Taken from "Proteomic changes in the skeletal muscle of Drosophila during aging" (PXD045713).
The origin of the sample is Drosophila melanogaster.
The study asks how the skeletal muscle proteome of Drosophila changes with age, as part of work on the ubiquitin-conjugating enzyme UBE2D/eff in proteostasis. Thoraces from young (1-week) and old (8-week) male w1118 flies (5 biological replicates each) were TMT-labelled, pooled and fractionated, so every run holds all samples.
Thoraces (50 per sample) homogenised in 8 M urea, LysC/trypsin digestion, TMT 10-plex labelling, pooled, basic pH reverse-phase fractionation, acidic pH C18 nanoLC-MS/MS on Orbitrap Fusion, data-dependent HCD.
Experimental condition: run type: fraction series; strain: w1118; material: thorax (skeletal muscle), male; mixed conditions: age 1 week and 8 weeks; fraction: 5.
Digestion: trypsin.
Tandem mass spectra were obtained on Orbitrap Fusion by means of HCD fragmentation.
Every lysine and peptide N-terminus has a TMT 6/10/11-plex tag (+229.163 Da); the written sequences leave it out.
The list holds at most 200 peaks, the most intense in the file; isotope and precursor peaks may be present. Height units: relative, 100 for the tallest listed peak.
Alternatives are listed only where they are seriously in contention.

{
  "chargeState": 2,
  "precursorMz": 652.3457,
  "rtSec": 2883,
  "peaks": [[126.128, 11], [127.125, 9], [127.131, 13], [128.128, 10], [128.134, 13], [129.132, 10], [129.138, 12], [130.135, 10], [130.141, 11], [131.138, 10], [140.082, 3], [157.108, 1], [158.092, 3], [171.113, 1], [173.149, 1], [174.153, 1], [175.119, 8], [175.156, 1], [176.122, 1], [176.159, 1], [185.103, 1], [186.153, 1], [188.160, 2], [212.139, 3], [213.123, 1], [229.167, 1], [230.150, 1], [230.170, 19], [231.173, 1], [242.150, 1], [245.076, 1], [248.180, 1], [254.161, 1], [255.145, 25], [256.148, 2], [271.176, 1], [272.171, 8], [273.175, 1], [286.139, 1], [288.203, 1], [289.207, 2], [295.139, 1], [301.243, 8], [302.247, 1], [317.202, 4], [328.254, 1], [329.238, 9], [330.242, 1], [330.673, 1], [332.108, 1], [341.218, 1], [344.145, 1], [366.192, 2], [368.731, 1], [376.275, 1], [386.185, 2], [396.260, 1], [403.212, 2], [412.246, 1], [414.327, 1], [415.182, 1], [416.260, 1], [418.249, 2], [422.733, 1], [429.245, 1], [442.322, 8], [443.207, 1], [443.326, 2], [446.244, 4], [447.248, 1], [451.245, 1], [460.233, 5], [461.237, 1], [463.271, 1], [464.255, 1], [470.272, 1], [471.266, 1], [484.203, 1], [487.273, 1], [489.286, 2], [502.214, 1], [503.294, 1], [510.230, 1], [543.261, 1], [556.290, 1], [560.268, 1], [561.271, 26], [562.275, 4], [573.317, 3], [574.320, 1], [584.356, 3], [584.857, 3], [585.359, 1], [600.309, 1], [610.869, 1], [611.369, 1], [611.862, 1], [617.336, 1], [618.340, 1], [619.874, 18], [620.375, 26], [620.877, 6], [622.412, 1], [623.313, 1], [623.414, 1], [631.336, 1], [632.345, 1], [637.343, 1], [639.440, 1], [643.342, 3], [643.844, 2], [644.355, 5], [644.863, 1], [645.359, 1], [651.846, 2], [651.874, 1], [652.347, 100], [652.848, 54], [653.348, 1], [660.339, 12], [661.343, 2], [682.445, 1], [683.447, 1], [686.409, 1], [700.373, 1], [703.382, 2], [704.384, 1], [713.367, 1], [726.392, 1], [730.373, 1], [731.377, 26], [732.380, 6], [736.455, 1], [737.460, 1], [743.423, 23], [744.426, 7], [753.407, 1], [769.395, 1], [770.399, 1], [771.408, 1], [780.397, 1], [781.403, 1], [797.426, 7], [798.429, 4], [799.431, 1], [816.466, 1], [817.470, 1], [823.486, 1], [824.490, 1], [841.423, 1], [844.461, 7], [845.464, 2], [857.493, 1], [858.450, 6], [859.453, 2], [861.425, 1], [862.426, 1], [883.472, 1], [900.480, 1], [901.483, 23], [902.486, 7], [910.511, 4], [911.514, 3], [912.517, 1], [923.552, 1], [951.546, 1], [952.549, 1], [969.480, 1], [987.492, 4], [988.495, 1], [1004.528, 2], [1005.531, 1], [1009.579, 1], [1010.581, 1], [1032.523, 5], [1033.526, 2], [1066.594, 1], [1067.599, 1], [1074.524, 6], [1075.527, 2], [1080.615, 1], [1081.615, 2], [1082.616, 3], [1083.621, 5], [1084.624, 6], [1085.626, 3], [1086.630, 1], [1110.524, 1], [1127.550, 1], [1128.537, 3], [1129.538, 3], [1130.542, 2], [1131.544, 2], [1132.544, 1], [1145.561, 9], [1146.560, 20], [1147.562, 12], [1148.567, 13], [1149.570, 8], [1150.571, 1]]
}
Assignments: [(175.119, "y1"), (272.171, "y2"), (403.212, "y3"), (460.233, "y4"), (573.317, "y5"), (644.355, "y6"), (743.423, "y7"), (858.450, "y8"), (987.492, "y9"), (317.202, "b1"), (446.244, "b2"), (561.271, "b3"), (660.339, "b4"), (731.377, "b5"), (844.461, "b6"), (901.483, "b7"), (1032.523, "b8"), (157.108, "y1-H2O"), (158.092, "y1-NH3"), (254.161, "y2-H2O"), (255.145, "y2-NH3"), (386.185, "y3-NH3"), (443.207, "y4-NH3"), (556.290, "y5-NH3"), (726.392, "y7-NH3"), (841.423, "y8-NH3"), (969.480, "y9-H2O"), (543.261, "b3-H2O"), (713.367, "b5-H2O"), (883.472, "b7-H2O"), (289.207, "a1"), (418.249, "a2"), (632.345, "a4"), (703.382, "a5"), (816.466, "a6"), (1004.528, "a8"), (643.342, "p-H2O^2"), (652.347, "p^2"), (171.113, "internal VA"), (242.150, "internal AIG"), (245.076, "internal ED"), (286.139, "internal DVA"), (341.218, "internal VAIG"), (344.145, "internal EDV"), (415.182, "internal EDVA"), (230.170, "whole tag"), (126.128, "reporter ion"), (127.125, "reporter ion"), (127.131, "reporter ion"), (128.128, "reporter ion"), (128.134, "reporter ion"), (129.132, "reporter ion"), (129.138, "reporter ion"), (130.135, "reporter ion"), (130.141, "reporter ion"), (131.138, "reporter ion"), (176.122, "y1+i"), (231.173, "whole tag+i"), (256.148, "y2-NH3+i"), (273.175, "y2+i"), (447.248, "b2+i"), (461.237, "y4+i"), (562.275, "b3+i"), (574.320, "y5+i"), (643.844, "p-H2O^2+i"), (645.359, "y6+i"), (652.848, "p^2+i"), (653.348, "p^2+2i"), (661.343, "b4+i"), (704.384, "a5+i"), (732.380, "b5+i"), (744.426, "y7+i"), (817.470, "a6+i"), (845.464, "b6+i"), (859.453, "y8+i"), (902.486, "b7+i"), (988.495, "y9+i"), (1005.531, "a8+i"), (1033.526, "b8+i")]
Match: SEDVAIGMPR (prob. 0.99)
Chemical formula: C52[13C]4H95N14[15N]O18S | Calculated monoisotopic mass: 1302.6805 Da | Precursor mass error: -2.8 ppm | Matched intensity: 67% | Protein match: Integrin alpha-PS2 (if, P12080) | Protein positions: 293-302 | Organism: Drosophila melanogaster | Neutral mass: 1302.677 Da